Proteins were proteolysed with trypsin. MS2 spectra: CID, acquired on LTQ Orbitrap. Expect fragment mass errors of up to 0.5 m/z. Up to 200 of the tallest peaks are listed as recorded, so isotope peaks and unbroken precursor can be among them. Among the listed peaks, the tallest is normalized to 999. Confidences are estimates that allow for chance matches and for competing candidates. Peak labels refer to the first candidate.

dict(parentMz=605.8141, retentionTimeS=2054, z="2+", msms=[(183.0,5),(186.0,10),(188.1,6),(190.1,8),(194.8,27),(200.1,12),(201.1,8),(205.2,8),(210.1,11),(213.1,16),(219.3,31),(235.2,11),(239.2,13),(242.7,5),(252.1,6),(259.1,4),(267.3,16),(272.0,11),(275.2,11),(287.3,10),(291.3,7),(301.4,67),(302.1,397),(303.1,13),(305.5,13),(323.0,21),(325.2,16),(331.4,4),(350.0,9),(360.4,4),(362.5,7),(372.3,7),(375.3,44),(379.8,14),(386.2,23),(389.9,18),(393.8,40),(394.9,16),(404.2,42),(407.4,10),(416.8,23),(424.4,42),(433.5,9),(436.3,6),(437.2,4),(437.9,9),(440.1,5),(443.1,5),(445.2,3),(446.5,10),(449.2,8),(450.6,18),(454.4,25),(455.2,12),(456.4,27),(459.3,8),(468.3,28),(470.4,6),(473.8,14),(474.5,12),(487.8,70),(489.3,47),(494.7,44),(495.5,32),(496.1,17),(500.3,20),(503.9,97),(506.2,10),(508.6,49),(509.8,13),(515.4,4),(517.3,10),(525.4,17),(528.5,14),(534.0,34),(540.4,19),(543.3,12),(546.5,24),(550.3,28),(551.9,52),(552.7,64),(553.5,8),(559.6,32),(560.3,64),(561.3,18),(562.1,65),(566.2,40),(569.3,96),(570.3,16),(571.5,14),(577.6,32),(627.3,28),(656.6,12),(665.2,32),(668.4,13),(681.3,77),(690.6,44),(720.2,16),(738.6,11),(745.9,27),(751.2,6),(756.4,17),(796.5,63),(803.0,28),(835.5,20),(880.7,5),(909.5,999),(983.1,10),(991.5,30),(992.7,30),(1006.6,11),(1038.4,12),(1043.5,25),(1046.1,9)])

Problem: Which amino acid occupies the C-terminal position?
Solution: W (tryptophan).

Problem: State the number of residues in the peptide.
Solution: Residue count: 10.

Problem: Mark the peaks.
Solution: 302.1 (y2 +PW) | 681.3 (b6) | 796.5 (b7 +D) | 909.5 (b8 +L) | 503.9 (b9^2 +P)

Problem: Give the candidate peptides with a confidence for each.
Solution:
#1 RAPDLQDLPW: 0.90

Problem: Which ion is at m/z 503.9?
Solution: The ion observed at m/z 503.9 is b9^2. It represents the first 9 residues (RAPDLQDLP), charge 2+.

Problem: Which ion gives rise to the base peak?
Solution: mz=909.5; ion=b8; description=the first 8 residues (RAPDLQDL), charge 1+

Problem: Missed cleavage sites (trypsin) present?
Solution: n = 1; after R1.

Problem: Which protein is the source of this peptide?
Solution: Vitamin K-dependent protein Z (PROZ, P22891), residues 181 to 190.